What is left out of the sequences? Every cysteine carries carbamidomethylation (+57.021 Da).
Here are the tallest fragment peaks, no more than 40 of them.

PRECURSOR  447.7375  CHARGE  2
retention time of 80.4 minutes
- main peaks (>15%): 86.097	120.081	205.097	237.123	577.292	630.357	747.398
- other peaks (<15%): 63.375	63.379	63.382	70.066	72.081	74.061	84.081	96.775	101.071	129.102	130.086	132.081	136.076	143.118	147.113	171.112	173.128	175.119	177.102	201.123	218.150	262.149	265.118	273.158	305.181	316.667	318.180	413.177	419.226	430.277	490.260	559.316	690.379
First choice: FGLSANSAK (prob. 0.99)
Mods: none
Backbone bonds with an ion: 8 of 8
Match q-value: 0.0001
Observed mass: 893.460 Da
Order taken from the database: none
Labelled peaks:
mz,ion
84.081,K-17 immonium
86.097,L/I immonium
120.081,F immonium
129.102,y1-18
130.086,y1-17
143.118,GL-28 internal
147.113,y1
171.112,GL internal
177.102,a2
201.123,y2-17
205.097,b2
218.150,y2
237.123,y5-17^2
305.181,y3
318.180,b3
419.226,y4
490.260,y5
577.292,y6
690.379,y7
747.398,y8

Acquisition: Conditions of this sample: organism: Synechococcus; treatment: cyanophage infection. Enzymatic digestion was performed using trypsin. Instrument and fragmentation method: Q Exactive, HCD.